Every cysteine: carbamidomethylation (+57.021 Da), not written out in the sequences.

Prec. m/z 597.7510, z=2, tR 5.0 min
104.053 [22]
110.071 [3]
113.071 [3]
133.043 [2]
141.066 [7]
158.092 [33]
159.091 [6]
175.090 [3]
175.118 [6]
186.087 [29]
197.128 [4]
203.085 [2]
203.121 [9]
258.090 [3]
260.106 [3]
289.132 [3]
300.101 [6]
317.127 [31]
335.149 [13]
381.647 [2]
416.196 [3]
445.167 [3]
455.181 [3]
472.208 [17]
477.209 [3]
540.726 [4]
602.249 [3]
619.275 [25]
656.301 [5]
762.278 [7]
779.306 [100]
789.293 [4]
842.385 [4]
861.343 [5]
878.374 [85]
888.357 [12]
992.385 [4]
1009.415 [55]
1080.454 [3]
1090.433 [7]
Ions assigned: 175.118: y1+ +R, 335.149: y2+ +C, 472.208: y3+ +H, 619.275: y4+ +F, 779.306: y5+ +C, 878.374: y6+ +V, 1009.415: y7+ +M, 1080.454: y8+ +A, 540.726: y8++, 186.087: b2+ +NA, 317.127: b3+ +M, 416.196: b4+ +V, 455.181: y3-NH3+, 602.249: y4-NH3+, 762.278: y5-NH3+, 381.647: y5-NH3++, 861.343: y6-NH3+, 992.385: y7-NH3+, 300.101: b3-NH3+, 158.092: a2+, 289.132: a3+, 175.090: internal-AM-CO, 203.085: internal-AM, 260.106: internal-VC, 445.167: internal-CFH, 104.053: immonium M, 110.071: immonium H, 133.043: immonium C(cam)
Putative IDs:
1) NAMVCFHCR (confidence 99%)
Chemical formula: C48H75N17O13S3
Calculated monoisotopic mass: 1193.4892 Da
Precursor mass error: -1.5 ppm
Precursor neutral mass: 1193.487 Da

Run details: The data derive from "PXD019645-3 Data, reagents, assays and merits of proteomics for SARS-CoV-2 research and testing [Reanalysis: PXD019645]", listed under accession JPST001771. Enzyme: trypsin. The measurements were made on Orbitrap Fusion Lumos.